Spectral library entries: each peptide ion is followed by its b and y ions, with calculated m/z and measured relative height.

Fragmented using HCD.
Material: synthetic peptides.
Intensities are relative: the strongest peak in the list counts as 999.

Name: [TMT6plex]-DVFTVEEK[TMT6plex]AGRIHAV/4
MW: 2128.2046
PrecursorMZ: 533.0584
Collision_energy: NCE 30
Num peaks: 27
118.0863 60 y1
189.1234 110 y2
326.1823 20 y3
345.1971 80 b1
360.8995 30 y8+++
362.2166 10 y7++
403.9137 40 y9+++
444.2656 410 b2
446.9279 110 y10+++
479.9507 110 y11+++
513.6332 80 y12+++
540.8456 230 y8++
564.3224 70 b11+++
591.3340 410 b3
602.0172 100 b12+++
605.3669 400 y9++
647.7034 500 b13+++
652.3889 70 y6
669.8882 999 y10++
671.3825 130 b14+++
692.3817 360 b4
703.9002 20 b8++
719.4224 380 y11++
723.4260 60 y7
769.9462 150 y12++
791.4501 60 b5
920.4927 20 b6

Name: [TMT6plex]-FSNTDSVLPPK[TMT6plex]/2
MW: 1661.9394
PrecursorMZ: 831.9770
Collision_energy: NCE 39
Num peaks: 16
376.2757 509 y1
377.2386 140 b1
464.2707 70 b2
473.3285 340 y2
570.3813 999 y3
578.3136 70 b3
679.3613 50 b4
683.4653 130 y4
794.3882 370 b5
869.5658 50 y6
881.4202 350 b6
980.4886 340 b7
984.5927 10 y7
1093.5728 300 b8
1190.6255 20 b9
1286.7153 20 y10

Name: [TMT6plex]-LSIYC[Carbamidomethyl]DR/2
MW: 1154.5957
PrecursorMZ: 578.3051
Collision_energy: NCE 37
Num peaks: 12
175.1190 999 y1
290.1459 70 y2
343.2543 230 b1
430.2863 250 b2
450.1765 30 y3
543.3704 290 b3
613.2399 50 y4
706.4337 150 b4
726.3239 30 y5
813.3560 140 y6
866.4644 30 b5
981.4913 120 b6

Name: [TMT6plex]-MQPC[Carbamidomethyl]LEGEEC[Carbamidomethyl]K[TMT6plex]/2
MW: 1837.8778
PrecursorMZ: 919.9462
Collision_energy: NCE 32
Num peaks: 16
361.2107 559 b1
376.2757 120 y1
489.2693 999 b2
536.3064 200 y2
665.3490 160 y3
675.8152 80 y9++
746.3527 80 b4
851.4130 360 y5
859.4368 80 b5
980.4556 160 y6
988.4794 160 b6
1093.5397 80 y7
1174.5435 40 b8
1253.5703 40 y8
1303.5859 40 b9
1350.6230 440 y9

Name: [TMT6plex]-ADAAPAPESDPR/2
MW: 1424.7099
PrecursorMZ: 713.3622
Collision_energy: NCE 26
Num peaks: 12
175.1190 10 y1
272.1717 999 y2
301.2073 10 b1
416.2343 50 b2
474.2307 10 y4
487.2714 20 b3
558.3085 70 b4
726.3984 30 b6
868.4159 20 y8
952.4937 10 b8
1010.4902 20 y10
1154.5527 370 b10

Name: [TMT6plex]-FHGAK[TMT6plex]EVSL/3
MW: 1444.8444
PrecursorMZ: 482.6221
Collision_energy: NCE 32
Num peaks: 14
110.0706 77 H immonium
132.1019 154 y1
219.1339 384 y2
257.6524 461 b2++
286.1631 615 b3++
321.6817 384 b4++
500.3106 384 b5++
514.2975 269 b2
564.8319 999 b6++
571.3190 38 b3
614.3661 384 b7++
657.8821 115 b8++
804.5028 77 y5
932.5614 38 y7

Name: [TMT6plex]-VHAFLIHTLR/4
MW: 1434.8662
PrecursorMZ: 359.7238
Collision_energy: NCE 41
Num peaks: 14
175.1190 714 y1
233.6524 828 b2++
263.6584 114 y4++
269.1710 314 b3++
288.2030 228 y2
329.2386 999 b1
342.7052 57 b4++
389.2507 457 y3
466.2975 885 b2
526.3096 285 y4
537.3347 628 b3
639.3937 114 y5
684.4031 171 b4
752.4777 57 y6

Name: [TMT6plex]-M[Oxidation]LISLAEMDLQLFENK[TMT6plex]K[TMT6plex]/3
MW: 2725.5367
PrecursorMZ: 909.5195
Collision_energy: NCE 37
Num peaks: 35
367.2704 91 y2++
376.2757 545 y1
377.2056 318 b1
424.2919 272 y3++
488.8132 182 y4++
490.2897 227 b2
562.3474 409 y5++
603.3737 272 b3
618.8895 363 y6++
682.9188 182 y7++
690.4058 227 b4
733.5336 182 y2
739.4608 999 y8++
796.9742 136 y9++
803.4898 227 b5
847.5765 363 y3
862.4945 272 y10++
874.5269 363 b6
927.0158 136 y11++
962.5344 227 y12++
976.6191 454 y4
1003.5695 272 b7
1019.0764 136 y13++
1062.5924 409 y14++
1119.1344 182 y15++
1123.6876 726 y5
1134.6100 45 b8
1175.6764 91 y16++
1236.7716 500 y6
1249.6370 272 b9
1362.7211 91 b10
1364.8302 227 y7
1477.9143 136 y8
1592.9412 136 y9
1723.9817 91 y10